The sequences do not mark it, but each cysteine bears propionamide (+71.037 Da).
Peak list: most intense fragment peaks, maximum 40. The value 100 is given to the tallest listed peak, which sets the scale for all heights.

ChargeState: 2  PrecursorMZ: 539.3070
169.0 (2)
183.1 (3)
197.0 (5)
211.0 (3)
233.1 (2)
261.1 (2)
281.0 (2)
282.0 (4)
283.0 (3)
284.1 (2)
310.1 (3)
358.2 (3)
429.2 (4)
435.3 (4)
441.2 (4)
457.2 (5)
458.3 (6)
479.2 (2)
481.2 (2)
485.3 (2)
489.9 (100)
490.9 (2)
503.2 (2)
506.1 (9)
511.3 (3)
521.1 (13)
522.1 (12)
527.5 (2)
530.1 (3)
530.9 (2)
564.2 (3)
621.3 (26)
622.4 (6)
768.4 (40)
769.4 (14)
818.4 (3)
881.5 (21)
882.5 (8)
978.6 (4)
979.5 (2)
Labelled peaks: 489.9 is y8 2+; 768.4 is y6; 621.3 is y5; 881.5 is y7; 769.4 is y6 iso1; 882.5 is y7 iso1; 622.4 is y5 iso1; 457.2 is b4; 197.0 is b2; 429.2 is a4; 441.2 is y7 2+; 978.6 is y8; 435.3 is y3; 310.1 is b3; 564.2 is y4; 979.5 is y8 iso1; 169.0 is a2
Putative peptide: VPIFGEFLR, high, 99%
PTMs: none
Error: -2.2 ppm
Bonds covered: 6 of 8
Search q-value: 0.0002
Precursor neutral mass: 1076.599 Da

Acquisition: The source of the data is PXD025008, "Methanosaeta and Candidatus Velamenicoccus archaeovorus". Sample details: run type: fraction series; organism: Methanosaeta and Candidatus Velamenicoccus archaeovorus (enrichment culture); material: cells; medium: methanogenic medium with limonene as carbon source; extract: 10 000 S pellet (10kS cells); fraction: gel slice 02. Protease: trypsin. MS/MS on LTQ Orbitrap Velos, fragmentation by CID. MS2 resolution: low (0.5 m/z tolerance).